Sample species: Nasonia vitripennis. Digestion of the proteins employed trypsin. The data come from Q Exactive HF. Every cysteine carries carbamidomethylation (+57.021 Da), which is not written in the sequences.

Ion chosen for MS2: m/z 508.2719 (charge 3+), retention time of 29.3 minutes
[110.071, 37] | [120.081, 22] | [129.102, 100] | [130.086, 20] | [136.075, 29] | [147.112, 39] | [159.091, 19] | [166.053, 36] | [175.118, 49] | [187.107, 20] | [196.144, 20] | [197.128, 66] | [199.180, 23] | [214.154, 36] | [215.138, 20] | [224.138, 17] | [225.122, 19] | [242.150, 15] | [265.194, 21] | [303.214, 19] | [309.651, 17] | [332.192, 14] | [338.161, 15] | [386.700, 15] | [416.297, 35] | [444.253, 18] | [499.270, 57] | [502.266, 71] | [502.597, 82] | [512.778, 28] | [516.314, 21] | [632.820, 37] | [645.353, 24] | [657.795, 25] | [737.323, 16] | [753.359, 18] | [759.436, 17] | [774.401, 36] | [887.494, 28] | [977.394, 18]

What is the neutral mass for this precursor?
That works out to 1521.794 Da: (m/z − 1.00728) × 3.

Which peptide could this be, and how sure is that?
QLQEHGADDLLKR (very high)

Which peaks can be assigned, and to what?
Imm-H: 110.071
y1: 175.118
a2: 214.154
b2-H2O: 224.138
b2-NH3: 225.122
b2: 242.150
y4^2: 265.194
y2: 303.214
b5-H2O^2: 309.651
b6-H2O^2: 338.161
y3: 416.297
y8^2: 444.253
prec-H2O^3: 502.266
prec-NH3^3: 502.597
y9^2: 512.778
y11-NH3^2: 632.820
y6: 759.436
y8: 887.494
b9-NH3: 977.394